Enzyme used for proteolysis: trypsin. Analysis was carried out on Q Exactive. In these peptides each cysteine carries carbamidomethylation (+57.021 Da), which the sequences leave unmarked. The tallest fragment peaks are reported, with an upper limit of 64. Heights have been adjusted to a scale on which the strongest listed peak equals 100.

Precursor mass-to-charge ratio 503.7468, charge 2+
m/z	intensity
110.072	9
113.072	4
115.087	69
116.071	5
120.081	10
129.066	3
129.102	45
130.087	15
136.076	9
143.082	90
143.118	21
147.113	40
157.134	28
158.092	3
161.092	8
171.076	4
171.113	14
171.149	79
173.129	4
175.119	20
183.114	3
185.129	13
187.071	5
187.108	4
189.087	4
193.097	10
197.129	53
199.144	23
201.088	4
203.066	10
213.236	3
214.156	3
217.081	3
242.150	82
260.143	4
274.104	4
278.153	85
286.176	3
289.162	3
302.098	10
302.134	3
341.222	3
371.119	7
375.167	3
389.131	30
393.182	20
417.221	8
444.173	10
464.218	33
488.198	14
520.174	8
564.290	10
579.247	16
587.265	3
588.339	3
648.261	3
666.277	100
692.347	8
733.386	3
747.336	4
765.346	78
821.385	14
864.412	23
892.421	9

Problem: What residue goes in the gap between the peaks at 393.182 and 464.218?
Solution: The residue matching the gap of 71.036 is alanine (A), residue mass 71.037.

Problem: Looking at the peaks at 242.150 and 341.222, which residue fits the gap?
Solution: A gap of 99.072 fits valine (V), residue mass 99.068.

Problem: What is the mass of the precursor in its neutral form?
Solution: (m/z − 1.00728) × 2 = 1005.479 Da.

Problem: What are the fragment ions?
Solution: y1 +K at 147.11 | y2 +M at 278.15 | y3 +D at 393.18 | y4 +A at 464.22 | y5 +D at 579.25 | y6 +S at 666.28 | y7 +V at 765.35 | y8 +V at 864.41 | b2 +AA at 143.08 | b3 +V at 242.15 | b4 +V at 341.22 | y1-H2O at 129.10 | y1-NH3 at 130.09 | y2-H2O at 260.14 | y3-H2O at 375.17 | y6-H2O at 648.26 | y7-H2O at 747.34 | a2 at 115.09 | a3 at 214.16 | internal AV-CO at 143.12 | internal AV at 171.11 | internal VV-CO at 171.15 | internal DA at 187.07 | internal VS at 187.11 | internal VV at 199.14 | internal SD at 203.07 | internal SDA at 274.10 | internal VVS at 286.18 | internal DAD at 302.10 | internal VSD at 302.13 | internal SDAD at 389.13

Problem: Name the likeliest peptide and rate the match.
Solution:
  AAVVSDADMK, probability 0.99